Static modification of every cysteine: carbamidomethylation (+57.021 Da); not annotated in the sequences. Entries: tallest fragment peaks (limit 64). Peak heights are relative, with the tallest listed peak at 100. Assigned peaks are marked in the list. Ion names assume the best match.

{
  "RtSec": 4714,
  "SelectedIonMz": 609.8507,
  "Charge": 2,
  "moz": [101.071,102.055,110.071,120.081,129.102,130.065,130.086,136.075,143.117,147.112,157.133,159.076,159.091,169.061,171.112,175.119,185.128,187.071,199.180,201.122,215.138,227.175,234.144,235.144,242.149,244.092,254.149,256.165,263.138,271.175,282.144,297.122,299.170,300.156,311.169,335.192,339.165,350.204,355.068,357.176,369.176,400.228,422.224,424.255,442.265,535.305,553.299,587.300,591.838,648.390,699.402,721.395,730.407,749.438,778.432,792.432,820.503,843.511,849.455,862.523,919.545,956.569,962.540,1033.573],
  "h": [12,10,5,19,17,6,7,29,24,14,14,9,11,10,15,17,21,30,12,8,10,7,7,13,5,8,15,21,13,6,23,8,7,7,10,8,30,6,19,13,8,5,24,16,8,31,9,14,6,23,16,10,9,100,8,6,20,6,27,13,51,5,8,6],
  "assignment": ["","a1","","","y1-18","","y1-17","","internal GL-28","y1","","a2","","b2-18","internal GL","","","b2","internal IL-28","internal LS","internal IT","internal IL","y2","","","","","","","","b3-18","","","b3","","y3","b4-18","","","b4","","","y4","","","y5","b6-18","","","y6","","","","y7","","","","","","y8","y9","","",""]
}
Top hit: EGLGITILSTSK (secure)
Modified residues: none; Elemental formula: C53H95N13O19; Theoretical neutral mass: 1217.6867 Da; Backbone bonds with an ion: 10 of 11; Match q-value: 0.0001; Observed mass: 1217.687 Da

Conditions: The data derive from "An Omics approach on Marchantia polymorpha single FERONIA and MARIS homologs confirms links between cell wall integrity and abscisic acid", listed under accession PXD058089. The sample was obtained from Marchantia polymorpha. The sample was digested using trypsin. The mass spectrometer used was Q Exactive Plus, with HCD as the fragmentation method.